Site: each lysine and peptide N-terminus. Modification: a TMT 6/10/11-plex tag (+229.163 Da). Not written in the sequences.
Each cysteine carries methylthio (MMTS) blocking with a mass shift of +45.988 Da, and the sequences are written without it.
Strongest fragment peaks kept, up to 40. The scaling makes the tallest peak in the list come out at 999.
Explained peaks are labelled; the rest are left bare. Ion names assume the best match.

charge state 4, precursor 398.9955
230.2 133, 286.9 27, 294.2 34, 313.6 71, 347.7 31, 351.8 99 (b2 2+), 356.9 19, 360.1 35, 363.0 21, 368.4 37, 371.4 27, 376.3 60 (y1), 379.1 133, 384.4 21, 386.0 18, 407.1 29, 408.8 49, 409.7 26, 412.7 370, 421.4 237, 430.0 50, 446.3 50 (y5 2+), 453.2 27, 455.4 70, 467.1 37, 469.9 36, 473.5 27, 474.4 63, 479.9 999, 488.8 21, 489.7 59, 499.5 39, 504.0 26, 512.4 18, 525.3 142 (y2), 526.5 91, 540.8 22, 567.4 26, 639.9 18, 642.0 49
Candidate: KDRPLCK
Certainty: strong, 95%
Monoisotopic mass: 1591.9511 Da | Matched intensity: 10% | Bond coverage: 3 of 6 | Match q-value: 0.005

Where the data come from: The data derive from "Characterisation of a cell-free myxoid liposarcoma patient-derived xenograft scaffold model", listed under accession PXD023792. Sample organism: Homo sapiens. The study builds a cell-free 3D model of myxoid liposarcoma by decellularising patient-derived xenograft tumours grown in nude mice. Mass spectrometry characterised the protein composition of the scaffolds (four replicates), which were then repopulated with sarcoma cells with or without FUS::DDIT3 expression and studied by RNA sequencing. Decellularised scaffolds were homogenised, lysed in SDS/TEAB, reduced, alkylated (MMTS) and trypsin-digested by FASP, then TMT-labelled and analysed by LC-MS/MS on an Orbitrap Fusion. Conditions of this sample: material: decellularised tumour scaffold; clinical group: myxoid liposarcoma. Protease for the digest: trypsin. Mass spectrometer: Orbitrap Fusion. Fragmentation method: CID. Fragment tolerance: 0.5 m/z.